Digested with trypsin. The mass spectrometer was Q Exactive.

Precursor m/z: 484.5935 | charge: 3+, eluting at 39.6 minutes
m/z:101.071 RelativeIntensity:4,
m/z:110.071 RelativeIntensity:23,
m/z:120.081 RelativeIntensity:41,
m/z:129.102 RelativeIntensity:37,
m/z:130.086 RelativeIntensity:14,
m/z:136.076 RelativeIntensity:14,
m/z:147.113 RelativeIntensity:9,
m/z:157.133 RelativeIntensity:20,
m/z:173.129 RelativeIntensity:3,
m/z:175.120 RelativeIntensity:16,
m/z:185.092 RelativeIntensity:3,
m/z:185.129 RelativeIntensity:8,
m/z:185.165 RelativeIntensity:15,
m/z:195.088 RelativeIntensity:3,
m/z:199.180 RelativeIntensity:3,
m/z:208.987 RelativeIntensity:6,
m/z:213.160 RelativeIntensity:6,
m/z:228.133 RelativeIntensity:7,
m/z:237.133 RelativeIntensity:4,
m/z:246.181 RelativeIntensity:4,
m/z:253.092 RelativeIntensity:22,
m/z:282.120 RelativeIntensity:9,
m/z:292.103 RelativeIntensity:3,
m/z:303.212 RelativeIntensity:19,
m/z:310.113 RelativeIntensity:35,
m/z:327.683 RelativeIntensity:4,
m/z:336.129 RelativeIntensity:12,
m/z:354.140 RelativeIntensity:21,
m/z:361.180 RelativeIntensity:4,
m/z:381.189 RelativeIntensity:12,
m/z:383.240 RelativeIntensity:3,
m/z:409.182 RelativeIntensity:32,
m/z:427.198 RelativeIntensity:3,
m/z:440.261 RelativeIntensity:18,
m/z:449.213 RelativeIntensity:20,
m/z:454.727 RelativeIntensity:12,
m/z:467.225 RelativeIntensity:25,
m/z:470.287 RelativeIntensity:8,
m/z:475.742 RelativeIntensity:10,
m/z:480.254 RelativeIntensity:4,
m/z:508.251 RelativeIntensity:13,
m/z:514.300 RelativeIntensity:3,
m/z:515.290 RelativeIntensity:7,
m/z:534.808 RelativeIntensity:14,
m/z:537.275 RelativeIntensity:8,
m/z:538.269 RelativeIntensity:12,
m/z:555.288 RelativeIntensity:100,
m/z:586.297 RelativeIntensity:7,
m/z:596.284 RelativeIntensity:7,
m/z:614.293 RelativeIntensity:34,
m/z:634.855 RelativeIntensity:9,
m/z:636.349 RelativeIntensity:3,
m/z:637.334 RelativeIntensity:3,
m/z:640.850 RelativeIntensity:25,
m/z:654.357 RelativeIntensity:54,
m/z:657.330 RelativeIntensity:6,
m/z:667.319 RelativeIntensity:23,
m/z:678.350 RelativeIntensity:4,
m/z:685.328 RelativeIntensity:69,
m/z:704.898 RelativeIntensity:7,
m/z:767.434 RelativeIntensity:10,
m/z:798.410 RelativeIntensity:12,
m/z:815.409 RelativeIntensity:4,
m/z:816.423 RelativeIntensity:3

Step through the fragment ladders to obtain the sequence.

The uncharged mass of the precursor at m/z 484.5935 (3+) is 1450.759 Da.

y ions in order from the C-terminus, measured from water plus a proton (19.018):
y1 147.113: +128.095 = K
y2 246.181: +99.068 = V
y3 383.240: +137.059 = H
y4 440.261: +57.021 = G
y5 555.288: +115.027 = D
y6 654.357: +99.069 = V
y7 767.434: +113.077 = L/I
Difference between MH+ and the last y ion: 684.33 = unidentified residues

b ions: N-terminus first, starting mass one proton (1.007):
b2 253.092: +252.085 = possibly D + H (order not shown)
b3 354.140: +101.048 = T
b4 467.225: +113.085 = L/I
b5 614.293: +147.068 = F
b6 685.328: +71.035 = A
b7 798.410: +113.082 = L/I

Putting the steps together: [252.085 Da]TLFALVDGHVK. This is not a full sequence. I and L are not distinguished.

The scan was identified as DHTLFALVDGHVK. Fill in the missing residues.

DH weighs 252.086, for the gap of 252.085.
Calculated mass 1450.757 Da; observed 1450.759 Da.

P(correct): 99%
Assigned peaks: 110.071 Imm-H, 120.081 Imm-F, 129.102 y1-H2O, 130.086 y1-NH3, 147.113 y1, 157.133 internal AL-CO, 185.129 internal AL, 185.165 internal LV-CO, 195.088 internal GH, 213.160 internal LV, 237.133 internal HV, 246.181 y2, 253.092 b2, 310.113 internal DGH, 327.683 y6^2+, 336.129 b3-H2O, 354.140 b3, 383.240 y3, 409.182 internal VDGH, 440.261 y4, 449.213 b4-H2O, 467.225 b4, 537.275 y5-H2O, 555.288 y5, 586.297 a5, 596.284 b5-H2O, 614.293 b5, 636.349 y6-H2O, 637.334 y6-NH3, 654.357 y6, 657.330 a6, 667.319 b6-H2O, 685.328 b6, 767.434 y7, 798.410 b7